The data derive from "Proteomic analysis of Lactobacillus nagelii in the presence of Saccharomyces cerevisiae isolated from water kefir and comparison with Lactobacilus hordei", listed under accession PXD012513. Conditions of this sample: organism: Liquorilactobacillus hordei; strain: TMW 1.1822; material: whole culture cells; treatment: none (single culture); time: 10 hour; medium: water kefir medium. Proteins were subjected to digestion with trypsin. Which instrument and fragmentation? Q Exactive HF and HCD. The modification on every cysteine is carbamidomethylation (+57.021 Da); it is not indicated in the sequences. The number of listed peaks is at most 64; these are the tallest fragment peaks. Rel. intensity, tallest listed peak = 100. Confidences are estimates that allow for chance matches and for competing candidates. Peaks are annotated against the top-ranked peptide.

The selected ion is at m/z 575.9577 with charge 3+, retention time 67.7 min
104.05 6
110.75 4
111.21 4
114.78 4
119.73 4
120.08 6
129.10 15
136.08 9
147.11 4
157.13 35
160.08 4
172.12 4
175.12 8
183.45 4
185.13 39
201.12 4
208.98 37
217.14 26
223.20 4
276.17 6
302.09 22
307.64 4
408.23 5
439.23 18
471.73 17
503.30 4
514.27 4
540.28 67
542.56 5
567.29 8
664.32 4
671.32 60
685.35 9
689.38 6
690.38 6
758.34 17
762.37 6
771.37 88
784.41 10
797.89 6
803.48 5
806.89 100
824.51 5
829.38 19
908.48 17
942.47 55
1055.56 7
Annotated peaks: 175.12 y1, 276.17 y2, 439.23 y3, 540.28 y4, 671.32 y5, 784.41 y6, 685.35 y11^2+, 771.37 y13^2+, 806.89 y14^2+, 185.13 b2, 942.47 b9, 471.73 b9^2+, 1055.56 b10, 762.37 y13-H2O^2+, 797.89 y14-H2O^2+, 157.13 a2, 104.05 imm(M), 136.08 imm(Y)
Matches:
#1 IAGDRLNSDIMTYTR	near certain, 99%
Modifications: none | Chemical formula: C72H120N22O25S | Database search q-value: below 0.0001 | Source protein: Cell shape-determining protein MreB (mreB, A0A3Q8CCE8) | Species: Liquorilactobacillus hordei | Observed mass: 1724.851 Da